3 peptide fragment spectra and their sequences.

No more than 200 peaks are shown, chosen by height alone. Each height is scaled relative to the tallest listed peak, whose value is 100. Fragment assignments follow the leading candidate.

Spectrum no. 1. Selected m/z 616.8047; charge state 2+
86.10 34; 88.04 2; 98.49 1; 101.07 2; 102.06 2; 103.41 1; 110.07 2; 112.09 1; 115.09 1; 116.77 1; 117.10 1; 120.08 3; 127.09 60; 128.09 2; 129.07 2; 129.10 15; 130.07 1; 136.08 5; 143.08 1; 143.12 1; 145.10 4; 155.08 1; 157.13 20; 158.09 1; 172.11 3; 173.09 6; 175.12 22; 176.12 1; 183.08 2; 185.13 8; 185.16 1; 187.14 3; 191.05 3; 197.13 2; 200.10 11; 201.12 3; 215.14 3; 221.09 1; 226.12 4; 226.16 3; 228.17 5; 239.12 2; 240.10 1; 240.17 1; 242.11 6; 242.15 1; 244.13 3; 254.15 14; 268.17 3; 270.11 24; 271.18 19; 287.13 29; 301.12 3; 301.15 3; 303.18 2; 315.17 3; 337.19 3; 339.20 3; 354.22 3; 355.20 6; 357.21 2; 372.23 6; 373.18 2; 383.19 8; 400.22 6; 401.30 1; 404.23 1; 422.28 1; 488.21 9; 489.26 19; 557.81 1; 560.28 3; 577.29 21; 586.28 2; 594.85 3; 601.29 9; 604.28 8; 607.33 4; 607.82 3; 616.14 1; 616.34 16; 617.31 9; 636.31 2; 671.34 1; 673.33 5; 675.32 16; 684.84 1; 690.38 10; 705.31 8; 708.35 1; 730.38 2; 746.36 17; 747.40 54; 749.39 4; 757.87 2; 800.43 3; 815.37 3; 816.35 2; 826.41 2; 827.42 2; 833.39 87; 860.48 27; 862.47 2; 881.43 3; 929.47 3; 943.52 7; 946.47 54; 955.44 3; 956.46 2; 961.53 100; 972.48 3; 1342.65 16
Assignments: {"86.10": "immonium L/I", "88.04": "a1", "101.07": "immonium Q", "112.09": "immonium R-NH3", "158.09": "y1-NH3", "175.12": "y1", "176.12": "y1 isotope", "270.11": "b2-NH3", "287.13": "b2", "303.18": "y2", "315.17": "b6++", "372.23": "a3", "383.19": "b3-NH3", "400.22": "b3", "489.26": "y3", "586.28": "y4-H2O", "604.28": "y4", "675.32": "y5", "746.36": "y6", "815.37": "y7-H2O", "833.39": "y7", "946.47": "y8"}
Peptide call: DK[Carbamyl]LSAADWQR
Confidence in the match: 85%
Calculated monoisotopic mass: 1231.5945 Da; Neutral mass: 1231.595 Da

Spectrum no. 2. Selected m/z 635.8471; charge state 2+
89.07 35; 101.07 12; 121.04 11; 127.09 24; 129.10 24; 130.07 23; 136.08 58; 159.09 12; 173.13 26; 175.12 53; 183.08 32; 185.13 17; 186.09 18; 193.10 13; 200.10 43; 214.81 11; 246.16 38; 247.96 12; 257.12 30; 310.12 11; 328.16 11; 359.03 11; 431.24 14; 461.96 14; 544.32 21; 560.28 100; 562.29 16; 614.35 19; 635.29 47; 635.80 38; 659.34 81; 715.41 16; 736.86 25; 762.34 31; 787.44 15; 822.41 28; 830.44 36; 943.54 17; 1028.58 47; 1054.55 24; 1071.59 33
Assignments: {"101.07": "immonium Q", "175.12": "y1", "183.08": "b2-NH3", "200.10": "b2", "257.12": "b3", "328.16": "b4", "431.24": "y4", "544.32": "y5", "830.44": "y7", "943.54": "y8", "1071.59": "y10"}
Peptide call: AQGAIDK[Carbamyl]LGAQR
Confidence in the match: 90%
Calculated monoisotopic mass: 1269.6789 Da; Neutral mass: 1269.680 Da

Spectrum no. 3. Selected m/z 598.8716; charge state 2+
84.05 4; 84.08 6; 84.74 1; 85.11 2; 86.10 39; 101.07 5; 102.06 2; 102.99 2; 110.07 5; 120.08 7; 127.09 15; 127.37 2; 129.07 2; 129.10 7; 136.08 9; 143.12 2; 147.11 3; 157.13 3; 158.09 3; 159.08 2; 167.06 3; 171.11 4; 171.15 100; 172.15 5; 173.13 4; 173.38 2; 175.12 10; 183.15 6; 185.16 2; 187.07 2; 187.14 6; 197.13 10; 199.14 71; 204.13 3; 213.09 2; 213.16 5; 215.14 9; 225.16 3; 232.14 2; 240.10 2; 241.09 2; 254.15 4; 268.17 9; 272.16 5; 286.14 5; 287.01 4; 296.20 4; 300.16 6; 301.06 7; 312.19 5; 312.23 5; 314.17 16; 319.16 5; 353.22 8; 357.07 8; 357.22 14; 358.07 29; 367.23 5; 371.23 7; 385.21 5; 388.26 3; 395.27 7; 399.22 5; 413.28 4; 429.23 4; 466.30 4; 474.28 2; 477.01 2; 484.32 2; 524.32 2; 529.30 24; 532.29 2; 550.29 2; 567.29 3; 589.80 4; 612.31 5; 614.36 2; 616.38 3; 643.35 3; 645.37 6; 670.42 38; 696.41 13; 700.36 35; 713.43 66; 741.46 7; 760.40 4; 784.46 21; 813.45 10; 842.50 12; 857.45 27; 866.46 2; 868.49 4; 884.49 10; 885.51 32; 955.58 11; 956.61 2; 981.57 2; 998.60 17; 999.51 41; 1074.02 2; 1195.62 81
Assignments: {"84.08": "immonium K-NH3", "86.10": "immonium L/I", "129.10": "y1-H2O", "147.11": "y1", "171.15": "a2", "172.15": "a2 isotope", "199.14": "b2", "312.23": "b3", "357.22": "y7++", "371.23": "y4-NH3", "388.26": "y4", "395.27": "b4-H2O", "413.28": "b4", "466.30": "b5-H2O", "484.32": "b5", "616.38": "y6", "696.41": "y7-NH3", "713.43": "y7", "784.46": "y8", "868.49": "y9-NH3", "885.51": "y9", "981.57": "y10-NH3", "998.60": "y10"}
Peptide call: VVLTAPGK[Carbamyl]GALK
Confidence in the match: 90%
Calculated monoisotopic mass: 1195.7289 Da; Neutral mass: 1195.729 Da

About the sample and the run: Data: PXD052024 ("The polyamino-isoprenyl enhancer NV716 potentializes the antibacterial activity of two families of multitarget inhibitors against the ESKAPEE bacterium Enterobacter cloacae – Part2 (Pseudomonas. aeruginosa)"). Organism: Pseudomonas aeruginosa BWHPSA046. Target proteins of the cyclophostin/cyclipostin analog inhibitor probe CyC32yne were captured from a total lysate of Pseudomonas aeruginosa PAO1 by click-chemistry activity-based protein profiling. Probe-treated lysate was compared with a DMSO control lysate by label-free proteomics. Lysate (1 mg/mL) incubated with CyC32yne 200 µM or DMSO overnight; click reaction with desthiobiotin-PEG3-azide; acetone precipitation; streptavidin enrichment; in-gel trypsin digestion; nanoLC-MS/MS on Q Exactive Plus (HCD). Digest: trypsin. Measurements were performed with Q Exactive Plus as the instrument. Charge deconvolution was applied to those fragments whose charge was readable.